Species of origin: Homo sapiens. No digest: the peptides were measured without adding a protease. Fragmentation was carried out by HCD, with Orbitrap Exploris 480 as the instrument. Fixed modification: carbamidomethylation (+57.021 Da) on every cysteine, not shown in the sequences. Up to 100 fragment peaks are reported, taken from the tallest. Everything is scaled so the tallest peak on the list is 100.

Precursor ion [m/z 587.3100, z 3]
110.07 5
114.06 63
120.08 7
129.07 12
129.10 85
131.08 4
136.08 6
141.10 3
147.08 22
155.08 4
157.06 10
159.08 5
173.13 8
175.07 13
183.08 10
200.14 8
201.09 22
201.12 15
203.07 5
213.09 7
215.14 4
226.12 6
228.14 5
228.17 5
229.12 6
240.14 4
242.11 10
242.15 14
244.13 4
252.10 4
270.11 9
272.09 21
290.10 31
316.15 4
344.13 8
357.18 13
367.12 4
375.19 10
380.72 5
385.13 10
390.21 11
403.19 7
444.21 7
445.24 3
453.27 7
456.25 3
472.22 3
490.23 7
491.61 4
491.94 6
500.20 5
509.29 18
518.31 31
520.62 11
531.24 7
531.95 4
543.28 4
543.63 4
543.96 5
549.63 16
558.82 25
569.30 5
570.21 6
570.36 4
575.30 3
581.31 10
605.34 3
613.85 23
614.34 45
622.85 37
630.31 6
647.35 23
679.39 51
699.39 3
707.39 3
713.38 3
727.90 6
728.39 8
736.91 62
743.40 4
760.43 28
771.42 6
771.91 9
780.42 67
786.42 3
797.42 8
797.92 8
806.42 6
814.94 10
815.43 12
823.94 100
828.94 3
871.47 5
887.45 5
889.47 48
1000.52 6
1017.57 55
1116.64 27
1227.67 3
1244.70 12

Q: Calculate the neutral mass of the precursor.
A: M = (m/z − 1.00728) × 3 = 1758.908 Da.

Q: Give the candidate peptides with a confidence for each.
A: [+42.0106]-ASSDIQVKELEKRASG (near certain)

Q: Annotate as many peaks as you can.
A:
ion	m/z
b1	114.06
internal-AS-CO	131.08
internal-SS-CO	147.08
internal-SS-H2O	157.06
internal-AS	159.08
internal-SS	175.07
b2-H2O	183.08
internal-QV-CO	200.14
b2	201.09
internal-DI-CO	201.12
internal-SD	203.07
internal-QV	228.14
internal-VK	228.17
internal-DI	229.12
internal-IQ	242.15
b3-H2O	270.11
internal-SSD-H2O	272.09
internal-SSD	290.10
internal-SDI	316.15
internal-DIQ	357.18
y7++	380.72
b4-H2O	385.13
y4	390.21
internal-SDIQ	444.21
y8++	445.24
internal-DIQV	456.25
y13+++	491.61
y13+++ isotope	491.94
y9++	509.29
y5	518.31
y14+++	520.62
y15+++	549.63
y10++	558.82
parent-H2O+++	581.31
y11-H2O++	613.85
y11-NH3++	614.34
y11++	622.85
y6	647.35
y12++	679.39
y13-H2O++	727.90
y13-NH3++	728.39
y13++	736.91
y7-NH3	743.40
y7	760.43
y14-H2O++	771.42
y14-NH3++	771.91
y14++	780.42
y15-H2O++	814.94
y15-NH3++	815.43
y15++	823.94
y8	889.47
y9	1017.57
y10	1116.64
y11-NH3	1227.67
y11	1244.70